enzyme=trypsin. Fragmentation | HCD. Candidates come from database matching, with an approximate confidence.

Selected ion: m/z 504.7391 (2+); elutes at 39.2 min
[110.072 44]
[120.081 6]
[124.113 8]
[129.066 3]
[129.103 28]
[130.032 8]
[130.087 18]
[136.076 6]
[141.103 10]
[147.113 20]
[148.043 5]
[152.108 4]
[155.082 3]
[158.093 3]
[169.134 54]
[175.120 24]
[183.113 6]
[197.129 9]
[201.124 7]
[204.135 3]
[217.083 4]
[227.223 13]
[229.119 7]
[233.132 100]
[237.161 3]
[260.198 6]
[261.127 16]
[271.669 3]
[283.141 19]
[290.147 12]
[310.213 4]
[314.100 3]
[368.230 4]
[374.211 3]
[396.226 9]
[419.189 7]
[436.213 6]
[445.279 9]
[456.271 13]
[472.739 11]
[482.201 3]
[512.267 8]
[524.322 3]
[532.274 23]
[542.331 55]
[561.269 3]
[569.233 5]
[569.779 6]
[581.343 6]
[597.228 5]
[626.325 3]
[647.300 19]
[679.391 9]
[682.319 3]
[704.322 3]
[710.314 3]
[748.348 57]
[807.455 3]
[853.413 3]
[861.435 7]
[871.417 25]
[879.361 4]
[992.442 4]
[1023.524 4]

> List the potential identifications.
M(ox)ITDLEDR
Certainty: near certain

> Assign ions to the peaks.
y1 175.12 | y2 290.15 | y3 419.19 | y4 532.27 | y5 647.30 | y6 748.35 | y7 861.44 | b2 261.13 | y1-NH3 158.09 | b2-CH4SO 197.13 | a2 233.13 | precursor-CH4SO^2 472.74

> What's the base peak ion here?
m/z 233.132 is identified as a2, representing the first 2 residues (MI), charge 1+, minus CO.

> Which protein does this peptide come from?
Myosin-9a isoform X1 (myh9a, A0A8M2BD16), residues 1032 to 1039; the same sequence is also encoded elsewhere (other genes: 1).

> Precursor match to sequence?
That is an error of +4.2 ppm, since the calculated m/z is 504.7370.